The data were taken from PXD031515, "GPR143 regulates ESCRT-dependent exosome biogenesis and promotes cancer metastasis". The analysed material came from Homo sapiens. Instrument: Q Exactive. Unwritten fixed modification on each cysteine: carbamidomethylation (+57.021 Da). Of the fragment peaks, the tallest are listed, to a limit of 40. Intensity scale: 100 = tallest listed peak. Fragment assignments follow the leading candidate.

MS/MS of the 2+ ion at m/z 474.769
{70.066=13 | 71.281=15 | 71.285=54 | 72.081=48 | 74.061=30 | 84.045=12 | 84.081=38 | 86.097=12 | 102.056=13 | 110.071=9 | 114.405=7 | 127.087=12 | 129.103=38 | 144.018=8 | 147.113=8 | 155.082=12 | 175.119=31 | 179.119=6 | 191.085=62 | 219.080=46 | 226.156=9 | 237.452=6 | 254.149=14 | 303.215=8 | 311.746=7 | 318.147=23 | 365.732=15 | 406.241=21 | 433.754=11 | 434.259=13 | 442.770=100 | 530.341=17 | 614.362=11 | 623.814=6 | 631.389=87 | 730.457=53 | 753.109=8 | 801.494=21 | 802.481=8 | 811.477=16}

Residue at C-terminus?
Arginine (R).

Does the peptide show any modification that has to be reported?
Yes, the peptide carries oxidation on M1.

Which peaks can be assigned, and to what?
imm V (72.08) | imm T (74.06) | imm K-NH3 (84.08) | imm L/I (86.10) | b2-CH4SO (155.08) | y1 (175.12) | a2 (191.09) | b2 (219.08) | b3-CH4SO (254.15) | y2 (303.22) | b3 (318.15) | y6 2+ (365.73) | p-CH4SO 2+ (442.77) | y4 (530.34) | y5-NH3 (614.36) | y5 (631.39) | y6 (730.46) | y7 (801.49)

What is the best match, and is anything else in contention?
#1 M(ox)AVTNLKR | confident

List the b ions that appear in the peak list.
b2 and b3.

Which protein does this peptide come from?
Exocyst complex component 2 (EXOC2, Q96KP1), residues 185 to 192.

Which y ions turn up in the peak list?
y1, y2, y4, y5, y6 and y7.

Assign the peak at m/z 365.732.
The identity of the m/z 365.732 peak is y6 2+: the last 6 residues (VTNLKR), charge 2+.